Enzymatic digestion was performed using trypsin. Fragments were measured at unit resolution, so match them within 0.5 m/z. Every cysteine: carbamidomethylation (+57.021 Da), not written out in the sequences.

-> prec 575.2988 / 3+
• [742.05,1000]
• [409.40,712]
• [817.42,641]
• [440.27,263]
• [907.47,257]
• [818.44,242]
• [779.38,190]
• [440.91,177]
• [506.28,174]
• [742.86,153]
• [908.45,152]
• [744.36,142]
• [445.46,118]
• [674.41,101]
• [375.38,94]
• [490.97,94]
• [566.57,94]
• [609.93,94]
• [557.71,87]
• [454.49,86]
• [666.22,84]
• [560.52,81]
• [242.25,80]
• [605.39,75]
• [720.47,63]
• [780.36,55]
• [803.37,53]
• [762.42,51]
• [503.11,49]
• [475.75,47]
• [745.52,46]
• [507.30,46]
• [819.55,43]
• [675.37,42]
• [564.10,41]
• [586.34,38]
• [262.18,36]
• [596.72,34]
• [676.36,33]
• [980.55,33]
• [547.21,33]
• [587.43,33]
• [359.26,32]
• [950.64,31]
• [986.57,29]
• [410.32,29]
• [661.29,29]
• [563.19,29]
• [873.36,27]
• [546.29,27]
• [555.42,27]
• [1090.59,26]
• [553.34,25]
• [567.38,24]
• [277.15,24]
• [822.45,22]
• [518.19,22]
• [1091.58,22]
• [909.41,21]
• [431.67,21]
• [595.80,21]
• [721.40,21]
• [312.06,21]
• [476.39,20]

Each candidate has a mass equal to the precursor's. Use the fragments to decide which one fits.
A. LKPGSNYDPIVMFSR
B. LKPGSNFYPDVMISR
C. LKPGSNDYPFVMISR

It is B, LKPGSNFYPDVMISR. The b and y ion matches total 5 for A, 19 for B and 10 for C.

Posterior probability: 0.99
Peak annotations: y13^2 (742.05), y7^2 (409.40), y7 (817.42), b8 (907.47), y7 M+1 (818.44), y4 (506.28), b8 M+1 (908.45), b7 (744.36), b8-18^2 (445.46), y3 (375.38), y8^2 (490.97), b11^2 (609.93), b8^2 (454.49), b10^2 (560.52), b2 (242.25), y5 (605.39), y6 (720.47), b7 M+1 (745.52), y4 M+1 (507.30), y2 (262.18), y8 (980.55), b9-18 (986.57), y6 M+1 (721.40)